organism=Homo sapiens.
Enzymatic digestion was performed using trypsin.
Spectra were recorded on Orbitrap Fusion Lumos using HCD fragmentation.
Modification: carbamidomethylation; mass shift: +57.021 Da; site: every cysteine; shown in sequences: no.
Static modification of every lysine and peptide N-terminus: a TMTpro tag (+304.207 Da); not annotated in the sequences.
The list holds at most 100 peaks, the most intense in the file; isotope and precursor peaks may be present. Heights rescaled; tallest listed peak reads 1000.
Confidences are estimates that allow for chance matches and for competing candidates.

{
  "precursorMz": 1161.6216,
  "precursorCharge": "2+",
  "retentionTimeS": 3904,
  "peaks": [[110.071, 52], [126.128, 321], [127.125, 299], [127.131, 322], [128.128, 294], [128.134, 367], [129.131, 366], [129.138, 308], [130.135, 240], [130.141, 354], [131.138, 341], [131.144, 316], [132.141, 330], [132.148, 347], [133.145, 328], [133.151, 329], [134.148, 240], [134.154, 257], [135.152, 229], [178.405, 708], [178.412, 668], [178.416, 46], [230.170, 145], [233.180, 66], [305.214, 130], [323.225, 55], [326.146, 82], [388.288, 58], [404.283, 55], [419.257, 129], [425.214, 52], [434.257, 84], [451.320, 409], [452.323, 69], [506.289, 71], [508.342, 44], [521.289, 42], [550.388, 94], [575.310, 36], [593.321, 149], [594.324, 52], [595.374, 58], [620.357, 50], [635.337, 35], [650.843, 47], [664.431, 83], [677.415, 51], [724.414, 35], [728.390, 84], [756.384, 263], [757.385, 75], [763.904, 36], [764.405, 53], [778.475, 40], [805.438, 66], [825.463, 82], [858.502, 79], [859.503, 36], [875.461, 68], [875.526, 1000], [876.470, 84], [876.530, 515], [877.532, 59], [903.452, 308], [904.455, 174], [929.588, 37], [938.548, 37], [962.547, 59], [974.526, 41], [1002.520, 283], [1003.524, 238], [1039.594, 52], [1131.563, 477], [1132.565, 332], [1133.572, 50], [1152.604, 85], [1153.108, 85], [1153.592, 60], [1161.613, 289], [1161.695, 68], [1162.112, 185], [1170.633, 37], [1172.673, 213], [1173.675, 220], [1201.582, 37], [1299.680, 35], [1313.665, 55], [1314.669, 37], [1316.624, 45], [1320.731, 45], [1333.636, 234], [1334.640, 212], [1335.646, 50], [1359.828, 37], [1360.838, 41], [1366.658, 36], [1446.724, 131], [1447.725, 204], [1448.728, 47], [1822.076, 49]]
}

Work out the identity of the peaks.
reporter = 126.128 | reporter = 127.125 | reporter = 127.131 | reporter = 128.128 | reporter = 128.134 | reporter = 129.131 | reporter = 129.138 | reporter = 130.135 | reporter = 130.141 | reporter = 131.138 | reporter = 131.144 | reporter = 132.141 | reporter = 132.148 | reporter = 133.145 | reporter = 133.151 | reporter = 134.148 | reporter = 134.154 | reporter = 135.152 | whole tag = 305.214 | b_1 = 434.257 | y_1 = 451.320 | y_1 isotope = 452.323 | b_2 = 521.289 | y_3 = 595.374 | b_3 = 620.357 | y_4 = 724.414 | b_5 = 805.438 | y_5 = 825.463 | b_6 = 876.470 | y_6 = 938.548 | y_7 = 1039.594 | prec++ = 1161.613 | prec++ isotope = 1162.112 | y_8 = 1170.633 | y_9 = 1299.680 | b_10-H2O = 1366.658

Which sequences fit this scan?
{"ESVNAAFEMTLTEGSK": "90%"}

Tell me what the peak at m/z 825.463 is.
m/z 825.463 is assigned as y_5, that is, the last 5 residues (TEGSK), charge 1+.